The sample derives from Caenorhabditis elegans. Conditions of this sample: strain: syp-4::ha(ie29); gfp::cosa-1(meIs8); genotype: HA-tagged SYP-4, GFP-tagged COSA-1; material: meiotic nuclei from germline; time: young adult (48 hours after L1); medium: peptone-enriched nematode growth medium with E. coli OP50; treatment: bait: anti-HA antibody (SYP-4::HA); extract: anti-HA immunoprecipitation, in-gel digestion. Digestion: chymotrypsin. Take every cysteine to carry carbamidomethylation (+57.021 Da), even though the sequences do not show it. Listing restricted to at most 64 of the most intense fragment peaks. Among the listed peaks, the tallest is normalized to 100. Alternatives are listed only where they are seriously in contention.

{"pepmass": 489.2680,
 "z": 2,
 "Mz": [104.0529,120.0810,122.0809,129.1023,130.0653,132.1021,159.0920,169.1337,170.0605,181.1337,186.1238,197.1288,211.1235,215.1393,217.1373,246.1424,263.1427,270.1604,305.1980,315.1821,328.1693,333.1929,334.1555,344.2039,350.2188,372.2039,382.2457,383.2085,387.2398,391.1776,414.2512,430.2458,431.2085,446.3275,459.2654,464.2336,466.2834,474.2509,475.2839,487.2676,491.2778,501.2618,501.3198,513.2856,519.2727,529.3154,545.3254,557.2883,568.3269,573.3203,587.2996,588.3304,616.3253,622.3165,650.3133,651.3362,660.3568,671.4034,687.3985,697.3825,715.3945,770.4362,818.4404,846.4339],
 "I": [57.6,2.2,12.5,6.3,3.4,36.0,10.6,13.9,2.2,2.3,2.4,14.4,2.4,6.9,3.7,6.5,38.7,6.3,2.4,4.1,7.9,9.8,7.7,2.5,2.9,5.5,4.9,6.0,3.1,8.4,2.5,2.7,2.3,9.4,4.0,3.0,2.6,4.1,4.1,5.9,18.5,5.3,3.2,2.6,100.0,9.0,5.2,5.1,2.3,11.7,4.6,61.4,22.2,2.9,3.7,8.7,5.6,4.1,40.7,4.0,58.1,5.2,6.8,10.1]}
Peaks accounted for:
m/z 132.1021: y1 +L
m/z 263.1427: y2 +M
m/z 459.2654: y4 +PV
m/z 186.1238: b2 +KG
m/z 333.1929: b3 +F
m/z 519.2727: b4 +W
m/z 616.3253: b5 +P
m/z 715.3945: b6 +V
m/z 846.4339: b7 +M
m/z 344.2039: y3-H2O
m/z 315.1821: b3-H2O
m/z 501.2618: b4-H2O
m/z 697.3825: b6-H2O
m/z 305.1980: a3
m/z 491.2778: a4
m/z 588.3304: a5
m/z 687.3985: a6
m/z 818.4404: a7
m/z 169.1337: PV-CO internal
m/z 197.1288: PV internal
m/z 328.1693: PVM internal
m/z 334.1555: FW internal
m/z 383.2085: WPV internal
m/z 391.1776: GFW internal
m/z 431.2085: FWP internal
m/z 104.0529: imm M
m/z 120.0810: imm F
m/z 159.0920: imm W
Best hit: KGFWPVML
Confidence in the match: very strong
PTMs: none
Formula: C49H72N10O9S
Calculated monoisotopic mass: 976.5204 Da
Share of listed intensity explained: 76%
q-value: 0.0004
Protein's organism: Caenorhabditis elegans
Measured neutral mass: 976.521 Da
Order taken from the database: K1-G2